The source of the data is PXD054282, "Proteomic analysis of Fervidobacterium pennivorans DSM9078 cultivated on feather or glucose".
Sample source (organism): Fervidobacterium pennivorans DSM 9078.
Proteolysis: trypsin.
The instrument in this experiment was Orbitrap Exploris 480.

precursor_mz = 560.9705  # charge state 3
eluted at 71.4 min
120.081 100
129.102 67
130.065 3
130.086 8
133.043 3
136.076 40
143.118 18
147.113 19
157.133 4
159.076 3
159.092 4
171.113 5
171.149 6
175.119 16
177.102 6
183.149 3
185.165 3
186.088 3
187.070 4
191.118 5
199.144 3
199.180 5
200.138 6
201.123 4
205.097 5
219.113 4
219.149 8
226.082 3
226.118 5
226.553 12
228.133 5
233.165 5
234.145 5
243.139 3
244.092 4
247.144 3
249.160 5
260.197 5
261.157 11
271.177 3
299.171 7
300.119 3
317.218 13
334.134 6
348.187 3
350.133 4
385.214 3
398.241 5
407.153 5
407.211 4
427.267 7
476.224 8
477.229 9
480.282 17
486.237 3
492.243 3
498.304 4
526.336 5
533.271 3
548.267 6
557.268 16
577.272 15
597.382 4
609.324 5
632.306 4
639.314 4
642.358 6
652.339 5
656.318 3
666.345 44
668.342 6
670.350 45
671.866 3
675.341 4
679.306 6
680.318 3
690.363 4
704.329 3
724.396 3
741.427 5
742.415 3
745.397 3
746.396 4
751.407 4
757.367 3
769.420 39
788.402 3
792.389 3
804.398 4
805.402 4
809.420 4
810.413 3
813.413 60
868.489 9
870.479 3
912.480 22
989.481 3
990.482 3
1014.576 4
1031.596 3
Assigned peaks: 120.08 F immonium, 129.10 y1-H2O, 130.09 y1-NH3, 136.08 Y immonium, 143.12 internal GL-CO, 147.11 y1, 159.08 internal DA-CO, 171.11 internal GL, 171.15 internal VV-CO, 177.10 internal FG-CO, 186.09 internal GGA, 187.07 internal DA, 199.14 internal VV, 200.14 internal AK, 205.10 internal FG, 219.15 internal VF-CO, 226.08 b3-H2O, 244.09 b3, 247.14 internal VF, 260.20 y2, 299.17 internal GGAL, 317.22 y3, 350.13 internal GEY, 385.21 b9++, 407.15 internal GEYG, 407.21 y7++, 480.28 y4, 557.27 b7, 609.32 y5, 642.36 a8, 652.34 b8-H2O, 666.35 y6, 670.35 b8, 741.43 a9, 751.41 b9-H2O, 769.42 b9, 813.41 y7, 868.49 b10, 912.48 y8
Candidate: GDAKGGALVVFGEYGLK
Confidence: confident
Other candidates: none found
Formula: C77H121N19O23
Explained intensity: 69%
Protein: Large ribosomal subunit protein uL16 (rplP, H9UD90)
Position in protein: 19-35
Organism: Fervidobacterium pennivorans
Measured neutral mass: 1679.890 Da
Residues whose order the peaks leave open: G1-A3, K4-A7